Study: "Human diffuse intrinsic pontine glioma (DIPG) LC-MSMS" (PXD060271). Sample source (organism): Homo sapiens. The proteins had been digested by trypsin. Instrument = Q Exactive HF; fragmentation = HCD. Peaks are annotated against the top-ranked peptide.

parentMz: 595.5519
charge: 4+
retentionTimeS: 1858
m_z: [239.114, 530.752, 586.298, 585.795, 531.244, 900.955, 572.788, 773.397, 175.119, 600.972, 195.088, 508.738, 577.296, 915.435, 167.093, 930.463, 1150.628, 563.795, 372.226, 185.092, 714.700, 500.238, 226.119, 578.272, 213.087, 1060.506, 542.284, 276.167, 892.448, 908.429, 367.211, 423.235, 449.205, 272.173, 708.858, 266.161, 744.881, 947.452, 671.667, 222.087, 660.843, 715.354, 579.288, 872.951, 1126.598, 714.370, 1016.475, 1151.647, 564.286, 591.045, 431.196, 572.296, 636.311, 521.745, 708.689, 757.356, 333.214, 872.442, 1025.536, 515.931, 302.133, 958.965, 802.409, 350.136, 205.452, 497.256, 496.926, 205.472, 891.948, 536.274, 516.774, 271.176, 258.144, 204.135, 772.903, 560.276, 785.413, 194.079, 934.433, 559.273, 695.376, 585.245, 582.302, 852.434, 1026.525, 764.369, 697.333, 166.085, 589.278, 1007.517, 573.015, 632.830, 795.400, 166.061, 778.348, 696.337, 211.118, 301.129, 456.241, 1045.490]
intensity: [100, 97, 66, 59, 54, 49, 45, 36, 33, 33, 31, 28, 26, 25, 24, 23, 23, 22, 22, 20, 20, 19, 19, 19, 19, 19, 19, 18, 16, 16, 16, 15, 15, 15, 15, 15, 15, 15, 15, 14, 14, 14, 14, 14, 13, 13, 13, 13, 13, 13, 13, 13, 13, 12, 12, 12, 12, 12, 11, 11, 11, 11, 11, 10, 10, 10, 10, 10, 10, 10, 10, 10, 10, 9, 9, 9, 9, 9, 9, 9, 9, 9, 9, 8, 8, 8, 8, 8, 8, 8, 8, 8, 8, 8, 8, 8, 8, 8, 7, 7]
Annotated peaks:
372.23,y3+
695.38,y6+
1025.54,y9+
1126.60,y10+
563.80,y10++
660.84,y11++
773.40,y13++
515.93,y13+++
852.43,y15++
900.96,y16++
600.97,y16+++
671.67,y18+++
714.37,y19+++
239.11,b2+
367.21,b3+
579.29,b5+
226.12,b6+++
258.14,y2-NH3+
1007.52,y9-H2O+
891.95,y16-H2O++
892.45,y16-NH3++
715.35,b7-H2O+
521.75,b10-NH3++
211.12,a2+
591.05,prec-H2O++++
714.70,y19+++ 13C
Candidate sequences:
#1 THKPDPGTPQH[Carbamidomethyl]TSSRPPEPQK (prob. 75%)